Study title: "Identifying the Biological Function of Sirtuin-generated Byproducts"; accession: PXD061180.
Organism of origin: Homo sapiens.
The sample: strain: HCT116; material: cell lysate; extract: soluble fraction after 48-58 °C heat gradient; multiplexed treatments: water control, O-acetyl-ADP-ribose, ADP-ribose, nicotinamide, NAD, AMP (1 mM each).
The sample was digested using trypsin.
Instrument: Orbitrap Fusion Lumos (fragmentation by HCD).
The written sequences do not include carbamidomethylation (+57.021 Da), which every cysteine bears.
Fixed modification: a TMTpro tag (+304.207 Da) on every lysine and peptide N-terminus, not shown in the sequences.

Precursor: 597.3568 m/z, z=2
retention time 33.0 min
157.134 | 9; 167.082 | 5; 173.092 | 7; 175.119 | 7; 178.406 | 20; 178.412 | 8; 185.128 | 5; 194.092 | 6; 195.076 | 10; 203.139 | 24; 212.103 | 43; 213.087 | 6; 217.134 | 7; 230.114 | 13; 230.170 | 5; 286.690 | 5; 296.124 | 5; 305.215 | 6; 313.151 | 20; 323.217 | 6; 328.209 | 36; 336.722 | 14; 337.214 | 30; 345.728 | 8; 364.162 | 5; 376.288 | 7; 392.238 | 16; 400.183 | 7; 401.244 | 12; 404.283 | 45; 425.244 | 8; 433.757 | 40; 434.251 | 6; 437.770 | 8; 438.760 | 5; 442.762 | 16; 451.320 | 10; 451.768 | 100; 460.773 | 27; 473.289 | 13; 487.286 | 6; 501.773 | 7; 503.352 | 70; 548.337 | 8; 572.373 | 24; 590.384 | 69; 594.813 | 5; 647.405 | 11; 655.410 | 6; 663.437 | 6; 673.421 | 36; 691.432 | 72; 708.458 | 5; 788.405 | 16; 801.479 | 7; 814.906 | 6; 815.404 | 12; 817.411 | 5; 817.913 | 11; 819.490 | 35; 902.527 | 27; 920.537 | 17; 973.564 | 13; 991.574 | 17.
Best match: VVSTQTALA - confident
Chemical formula: C46[13C]7H93N11[15N]2O17; Calculated monoisotopic mass: 1192.6988 Da; Precursor mass error: +0.2 ppm; Matched intensity: 48%; Backbone bonds with an ion: 7 of 8; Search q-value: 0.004; Taxon: Bos taurus; Order not fixed by the main ion series: L8-A9
Assignments:
b4: 691.432
b2: 503.352
b3: 590.384
b1: 404.283
internal TQ-H2O: 212.103
b4-H2O: 673.421
b5: 819.490
b6-H2O: 902.527
y2: 203.139
b3-H2O: 572.373
b6: 920.537
b7: 991.574
internal TQ: 230.114
b7-H2O: 973.564
b5-H2O: 801.479
internal TA: 173.092
a1: 376.288
intact tag: 305.215
a4: 663.437
y2-H2O: 185.128